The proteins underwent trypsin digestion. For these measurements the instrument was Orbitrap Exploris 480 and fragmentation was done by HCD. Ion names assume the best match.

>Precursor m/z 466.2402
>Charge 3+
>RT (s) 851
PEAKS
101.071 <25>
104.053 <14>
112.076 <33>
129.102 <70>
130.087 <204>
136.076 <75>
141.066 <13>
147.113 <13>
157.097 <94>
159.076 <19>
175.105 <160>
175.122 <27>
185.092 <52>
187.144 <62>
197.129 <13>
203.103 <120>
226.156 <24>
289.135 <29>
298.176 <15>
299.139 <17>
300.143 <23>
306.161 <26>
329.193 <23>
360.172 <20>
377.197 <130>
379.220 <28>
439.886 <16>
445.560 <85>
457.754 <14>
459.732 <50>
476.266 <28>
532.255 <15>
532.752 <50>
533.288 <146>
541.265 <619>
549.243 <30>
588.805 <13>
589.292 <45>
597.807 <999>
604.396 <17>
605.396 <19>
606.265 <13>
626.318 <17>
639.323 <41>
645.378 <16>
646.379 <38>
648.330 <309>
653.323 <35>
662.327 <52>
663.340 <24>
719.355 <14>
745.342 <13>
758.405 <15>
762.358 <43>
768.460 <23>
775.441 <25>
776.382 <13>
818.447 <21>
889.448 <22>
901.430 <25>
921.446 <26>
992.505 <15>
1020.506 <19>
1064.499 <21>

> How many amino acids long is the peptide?
The peptide is 12 residues long.

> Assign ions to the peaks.
306.161 = y2 | 377.197 = y3 | 476.266 = y4 | 533.288 = y5 | 762.358 = y7 | 459.732 = y8^2 | 541.265 = y9^2 | 597.807 = y10^2 | 648.330 = y11^2 | 203.103 = b2 | 921.446 = b8 | 1020.506 = b9 | 289.135 = y2-NH3 | 360.172 = y3-NH3 | 901.430 = y8-NH3 | 1064.499 = y9-NH3 | 532.255 = y9-H2O^2 | 532.752 = y9-NH3^2 | 588.805 = y10-H2O^2 | 589.292 = y10-NH3^2 | 639.323 = y11-H2O^2 | 185.092 = b2-H2O | 298.176 = b3-H2O | 129.102 = GV-CO internal | 157.097 = GV internal | 549.243 = YRND internal | 104.053 = M immonium | 136.076 = Y immonium

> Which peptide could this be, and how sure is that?
TTIYRNDGVAMR, very strong, 99%